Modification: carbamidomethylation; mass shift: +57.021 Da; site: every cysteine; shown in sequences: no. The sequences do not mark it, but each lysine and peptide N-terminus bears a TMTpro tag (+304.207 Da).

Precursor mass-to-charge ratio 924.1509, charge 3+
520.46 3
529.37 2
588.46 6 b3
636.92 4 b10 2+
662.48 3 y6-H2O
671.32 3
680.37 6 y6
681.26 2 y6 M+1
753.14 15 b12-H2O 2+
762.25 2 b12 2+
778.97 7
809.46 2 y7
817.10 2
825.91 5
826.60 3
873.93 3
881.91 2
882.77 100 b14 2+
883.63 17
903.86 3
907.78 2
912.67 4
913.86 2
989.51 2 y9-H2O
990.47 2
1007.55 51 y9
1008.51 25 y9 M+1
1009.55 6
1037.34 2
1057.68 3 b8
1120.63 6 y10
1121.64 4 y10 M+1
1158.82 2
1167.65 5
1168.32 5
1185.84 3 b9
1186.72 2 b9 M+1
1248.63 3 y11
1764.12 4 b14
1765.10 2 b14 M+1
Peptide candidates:
1) VLAPASTLQSSYQIPTEN[Deamidated]SMTAR, favoured, 80%

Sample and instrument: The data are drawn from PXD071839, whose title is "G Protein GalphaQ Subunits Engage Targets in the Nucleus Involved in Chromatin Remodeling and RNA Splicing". The biological material was derived from Homo sapiens. Cleavage enzyme: trypsin. Acquisition: CID on Orbitrap Fusion. Fragment tolerance: 0.5 m/z.